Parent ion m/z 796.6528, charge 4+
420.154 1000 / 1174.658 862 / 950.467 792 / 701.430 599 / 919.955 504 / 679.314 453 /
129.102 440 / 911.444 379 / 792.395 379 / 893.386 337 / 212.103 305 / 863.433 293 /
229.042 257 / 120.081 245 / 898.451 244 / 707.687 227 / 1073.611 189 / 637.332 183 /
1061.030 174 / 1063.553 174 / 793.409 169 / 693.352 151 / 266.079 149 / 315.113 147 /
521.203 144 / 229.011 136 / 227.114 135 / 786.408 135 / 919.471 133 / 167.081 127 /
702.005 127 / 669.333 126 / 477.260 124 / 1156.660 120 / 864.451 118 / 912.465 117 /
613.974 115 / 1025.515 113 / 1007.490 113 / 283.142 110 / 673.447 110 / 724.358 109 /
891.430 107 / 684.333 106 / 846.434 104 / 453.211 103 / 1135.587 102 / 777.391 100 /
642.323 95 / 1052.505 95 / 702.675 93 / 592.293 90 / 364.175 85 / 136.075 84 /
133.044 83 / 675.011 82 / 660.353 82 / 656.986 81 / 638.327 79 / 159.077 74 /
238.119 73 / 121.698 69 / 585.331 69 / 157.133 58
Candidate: KK[+43.0058]VADALTNAVAHVDDM[+15.9949]PNALSALSDLHAH
Match confidence: 25%
Alternative assignments: [+43.0058]-KKVADALTNAVAHVDDM[+15.9949]PNALSALSDLHAH (5%); something unlisted (70%)
Peak annotations for the first candidate: y(2) (227.11); internal PNA (283.14); y(3) (364.18); internal SDLH (453.21); y(4) (477.26); b(5) (585.33); y(5) (592.29); y(6) (679.31); b(20)^3 (707.69); y(7) (792.40); b(16)^2 (846.43); y(8) (863.43); b(17)-NH3^2 (911.44); b(17)^2 (919.96); y(9) (950.47); b(19)^2 (1025.52); b(20)-NH3^2 (1052.51); b(20)^2 (1061.03); y(10) (1063.55)

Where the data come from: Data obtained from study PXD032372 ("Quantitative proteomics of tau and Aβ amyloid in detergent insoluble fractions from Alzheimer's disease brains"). Organism(s): Homo sapiens. Sample conditions: material: frontal cortex; clinical group: Alzheimer's disease. The protease used was Lys-N. The peptide ions were fragmented by HCD; the mass spectrometer was Orbitrap Eclipse.